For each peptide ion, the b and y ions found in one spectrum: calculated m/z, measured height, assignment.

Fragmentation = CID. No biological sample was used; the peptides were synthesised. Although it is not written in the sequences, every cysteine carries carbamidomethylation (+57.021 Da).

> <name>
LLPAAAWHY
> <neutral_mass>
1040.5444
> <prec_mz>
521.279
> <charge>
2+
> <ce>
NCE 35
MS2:
MZ=182.081|INT=1 (y1+)
MZ=227.175|INT=7 (b2+)
MZ=319.140|INT=1 (y2+)
MZ=324.150|INT=1 (y5++)
MZ=324.228|INT=1 (b3+)
MZ=395.265|INT=1 (b4+)
MZ=408.195|INT=100 (y7++)
MZ=430.742|INT=1 (b8++)
MZ=464.737|INT=1 (y8++)
MZ=466.302|INT=1 (b5+)
MZ=505.219|INT=1 (y3+)
MZ=537.340|INT=1 (b6+)
MZ=576.257|INT=1 (y4+)
MZ=647.294|INT=1 (y5+)
MZ=718.331|INT=1 (y6+)
MZ=723.419|INT=1 (b7+)
MZ=815.383|INT=25 (y7+)
MZ=860.478|INT=1 (b8+)
MZ=928.468|INT=1 (y8+)
//

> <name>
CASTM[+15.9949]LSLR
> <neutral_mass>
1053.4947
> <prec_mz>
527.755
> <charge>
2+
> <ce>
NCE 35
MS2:
MZ=175.119|INT=8 (y1+)
MZ=232.075|INT=28 (b2+)
MZ=288.203|INT=9 (y2+)
MZ=318.181|INT=2 (y5++)
MZ=319.107|INT=13 (b3+)
MZ=368.705|INT=2 (y6++)
MZ=375.235|INT=23 (y3+)
MZ=412.221|INT=6 (y7++)
MZ=420.155|INT=3 (b4+)
MZ=447.739|INT=7 (y8++)
MZ=488.319|INT=28 (y4+)
MZ=567.190|INT=4 (b5+)
MZ=635.354|INT=17 (y5+)
MZ=680.274|INT=6 (b6+)
MZ=736.402|INT=21 (y6+)
MZ=767.306|INT=2 (b7+)
MZ=823.434|INT=100 (y7+)
MZ=880.390|INT=6 (b8+)
MZ=894.471|INT=4 (y8+)
//

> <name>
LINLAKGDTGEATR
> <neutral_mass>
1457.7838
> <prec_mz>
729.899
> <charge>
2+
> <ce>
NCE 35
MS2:
MZ=227.175|INT=2 (b2+)
MZ=276.167|INT=1 (y2+)
MZ=341.218|INT=21 (b3+)
MZ=347.204|INT=6 (y3+)
MZ=375.175|INT=1 (y7++)
MZ=413.245|INT=3 (b8++)
MZ=454.302|INT=8 (b4+)
MZ=463.769|INT=1 (b9++)
MZ=467.733|INT=4 (y9++)
MZ=476.246|INT=1 (y4+)
MZ=492.280|INT=1 (b10++)
MZ=503.252|INT=4 (y10++)
MZ=525.340|INT=16 (b5+)
MZ=533.268|INT=5 (y5+)
MZ=556.801|INT=1 (b11++)
MZ=559.794|INT=5 (y11++)
MZ=592.320|INT=1 (b12++)
MZ=616.815|INT=48 (y12++)
MZ=634.315|INT=46 (y6+)
MZ=642.843|INT=1 (b13++)
MZ=653.434|INT=2 (b6+)
MZ=673.357|INT=10 (y13++)
MZ=710.456|INT=5 (b7+)
MZ=749.342|INT=10 (y7+)
MZ=806.364|INT=100 (y8+)
MZ=825.483|INT=25 (b8+)
MZ=926.531|INT=2 (b9+)
MZ=934.459|INT=63 (y9+)
MZ=983.552|INT=1 (b10+)
MZ=1005.496|INT=46 (y10+)
MZ=1112.595|INT=5 (b11+)
MZ=1118.580|INT=8 (y11+)
MZ=1183.632|INT=1 (b12+)
MZ=1232.623|INT=8 (y12+)
MZ=1284.679|INT=1 (b13+)
//

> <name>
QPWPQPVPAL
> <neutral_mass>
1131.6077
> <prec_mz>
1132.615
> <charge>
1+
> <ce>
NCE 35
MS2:
MZ=412.198|INT=86 (b3+)
MZ=496.313|INT=25 (y5+)
MZ=509.251|INT=20 (b4+)
MZ=624.372|INT=3 (y6+)
MZ=637.309|INT=6 (b5+)
MZ=721.424|INT=100 (y7+)
MZ=734.362|INT=1 (b6+)
MZ=833.430|INT=25 (b7+)
MZ=907.504|INT=77 (y8+)
MZ=930.483|INT=2 (b8+)
MZ=1001.520|INT=23 (b9+)
MZ=1004.556|INT=3 (y9+)
//

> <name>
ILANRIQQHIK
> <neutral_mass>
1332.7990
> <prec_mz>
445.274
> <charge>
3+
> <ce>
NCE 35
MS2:
MZ=130.602|INT=1 (y2++)
MZ=147.113|INT=1 (y1+)
MZ=199.132|INT=10 (y3++)
MZ=227.175|INT=7 (b2+)
MZ=260.197|INT=1 (y2+)
MZ=263.161|INT=1 (y4++)
MZ=284.682|INT=1 (b5++)
MZ=298.213|INT=1 (b3+)
MZ=327.190|INT=1 (y5++)
MZ=341.224|INT=1 (b6++)
MZ=383.732|INT=1 (y6++)
MZ=397.256|INT=1 (y3+)
MZ=405.253|INT=1 (b7++)
MZ=412.255|INT=1 (b4+)
MZ=461.783|INT=1 (y7++)
MZ=469.283|INT=1 (b8++)
MZ=518.804|INT=3 (y8++)
MZ=525.314|INT=1 (y4+)
MZ=537.812|INT=1 (b9++)
MZ=554.323|INT=100 (y9++)
MZ=568.357|INT=1 (b5+)
MZ=594.354|INT=1 (b10++)
MZ=610.865|INT=23 (y10++)
MZ=653.373|INT=1 (y5+)
MZ=681.441|INT=1 (b6+)
MZ=766.457|INT=1 (y6+)
MZ=809.499|INT=1 (b7+)
MZ=937.558|INT=1 (b8+)
MZ=1074.617|INT=1 (b9+)
//